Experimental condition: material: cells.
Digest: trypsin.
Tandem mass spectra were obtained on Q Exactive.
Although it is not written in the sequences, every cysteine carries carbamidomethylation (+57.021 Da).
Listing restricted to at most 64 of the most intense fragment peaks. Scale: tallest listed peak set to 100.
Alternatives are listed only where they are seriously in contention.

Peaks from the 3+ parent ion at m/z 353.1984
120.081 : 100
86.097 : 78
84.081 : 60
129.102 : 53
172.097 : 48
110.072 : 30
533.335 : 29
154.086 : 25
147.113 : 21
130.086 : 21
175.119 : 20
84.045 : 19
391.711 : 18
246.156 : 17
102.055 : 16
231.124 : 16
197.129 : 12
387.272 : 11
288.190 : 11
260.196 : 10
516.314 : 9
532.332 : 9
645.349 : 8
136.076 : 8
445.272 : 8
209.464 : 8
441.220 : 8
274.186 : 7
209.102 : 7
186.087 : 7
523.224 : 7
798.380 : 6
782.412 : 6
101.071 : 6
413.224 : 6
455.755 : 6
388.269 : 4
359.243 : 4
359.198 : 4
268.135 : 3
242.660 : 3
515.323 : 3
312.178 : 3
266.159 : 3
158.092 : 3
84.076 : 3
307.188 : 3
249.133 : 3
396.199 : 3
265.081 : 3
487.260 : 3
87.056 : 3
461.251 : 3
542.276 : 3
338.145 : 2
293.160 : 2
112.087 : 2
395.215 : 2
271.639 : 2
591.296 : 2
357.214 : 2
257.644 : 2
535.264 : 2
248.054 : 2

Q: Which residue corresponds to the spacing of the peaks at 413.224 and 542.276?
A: A gap of 129.052 fits glutamate (E), residue mass 129.043.

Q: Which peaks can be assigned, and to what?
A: y1 at 147.113; y2 at 260.196; y4 at 445.272; y5 at 516.314; y6 at 645.349; y7 at 782.412; y7^2 at 391.711; y8^2 at 455.755; b3 at 413.224; b4 at 542.276; b4^2 at 271.639; b7 at 798.380; y1-18 at 129.102; y1-17 at 130.086; y3-17 at 357.214; b3-18 at 395.215; b3-17 at 396.199; int AN-28 at 158.092; int AN at 186.087; int KH at 266.159; int HEA at 338.145; imm. E-18 at 84.045; imm. K-17 at 84.081; imm. L/I at 86.097; imm. N at 87.056; imm. E at 102.055; imm. H at 110.072; imm. F at 120.081

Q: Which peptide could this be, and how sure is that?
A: {"FKHEAANIK": "99%"}

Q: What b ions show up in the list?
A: b3, b4 and b7.

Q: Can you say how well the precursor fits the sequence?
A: The calculated m/z equals 353.1978; accordingly, the error equals +1.6 ppm.

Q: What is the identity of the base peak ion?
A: mz=120.081; ion=imm. F; description=the immonium ion of phenylalanine